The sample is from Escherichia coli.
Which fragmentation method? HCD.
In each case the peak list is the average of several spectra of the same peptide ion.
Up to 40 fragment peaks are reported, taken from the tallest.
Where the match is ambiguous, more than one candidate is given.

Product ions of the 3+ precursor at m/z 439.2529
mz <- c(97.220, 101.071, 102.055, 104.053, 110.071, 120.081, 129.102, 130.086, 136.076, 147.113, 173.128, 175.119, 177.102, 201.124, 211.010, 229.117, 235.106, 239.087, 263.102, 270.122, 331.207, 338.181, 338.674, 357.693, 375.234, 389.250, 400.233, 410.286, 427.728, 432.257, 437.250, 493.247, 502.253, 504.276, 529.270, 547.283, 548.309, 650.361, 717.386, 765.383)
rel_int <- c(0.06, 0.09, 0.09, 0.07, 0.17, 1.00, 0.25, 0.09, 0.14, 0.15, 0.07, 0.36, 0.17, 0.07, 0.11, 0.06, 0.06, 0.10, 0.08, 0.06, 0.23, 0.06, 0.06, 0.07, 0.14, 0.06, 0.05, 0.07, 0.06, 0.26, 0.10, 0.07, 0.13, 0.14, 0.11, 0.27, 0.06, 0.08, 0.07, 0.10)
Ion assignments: y(1) +R at 175.12; y(3) +GV at 331.21; y(4) +T at 432.26; y(7) +VEG at 717.39; y(8)²⁺ +R at 437.25; Imm-Q at 101.07; Imm-E at 102.06
Best match: SQVKRVEGTGVR
Estimated probability: 90%
Modified residues: none; Theoretical neutral mass: 1314.7368 Da; Explained intensity: 22%; Cleavages seen: 5 of 11; Protein's organism: Escherichia coli; Order not fixed by the main ion series: S1-K4, V6-G8, G10-V11